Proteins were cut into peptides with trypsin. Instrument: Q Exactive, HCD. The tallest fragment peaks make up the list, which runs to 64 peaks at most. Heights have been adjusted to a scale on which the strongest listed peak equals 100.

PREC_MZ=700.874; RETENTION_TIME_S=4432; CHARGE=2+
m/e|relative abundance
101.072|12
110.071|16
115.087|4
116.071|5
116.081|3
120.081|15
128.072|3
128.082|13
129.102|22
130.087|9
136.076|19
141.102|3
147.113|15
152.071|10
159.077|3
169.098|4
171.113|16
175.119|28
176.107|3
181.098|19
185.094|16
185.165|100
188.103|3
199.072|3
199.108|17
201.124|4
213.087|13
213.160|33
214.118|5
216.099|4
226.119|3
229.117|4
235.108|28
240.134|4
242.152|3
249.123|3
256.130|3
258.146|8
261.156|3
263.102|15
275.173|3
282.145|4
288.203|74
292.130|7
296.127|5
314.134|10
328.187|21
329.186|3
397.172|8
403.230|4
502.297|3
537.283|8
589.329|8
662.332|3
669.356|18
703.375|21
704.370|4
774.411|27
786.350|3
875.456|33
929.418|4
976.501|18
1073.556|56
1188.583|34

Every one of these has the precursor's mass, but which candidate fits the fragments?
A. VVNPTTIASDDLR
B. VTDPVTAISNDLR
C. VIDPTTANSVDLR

Selected: C, VIDPTTANSVDLR. b and y ions that find a matching peak: 3 for A, 4 for B and 14 for C.

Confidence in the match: confident
Peaks accounted for:
175.119 → y1+ +R
288.203 → y2+ +L
403.230 → y3+ +D
502.297 → y4+ +V
589.329 → y5+ +S
703.375 → y6+ +N
774.411 → y7+ +A
875.456 → y8+ +T
976.501 → y9+ +T
1073.556 → y10+ +P
537.283 → y10++
1188.583 → y11+ +D
213.160 → b2+ +VI
328.187 → b3+ +D
185.165 → a2+
171.113 → PT-CO internal
181.098 → PT-H2O internal
185.094 → DP-CO internal
199.108 → PT internal
201.124 → ID-CO internal
213.087 → DP internal
229.117 → ID internal
314.134 → DPT internal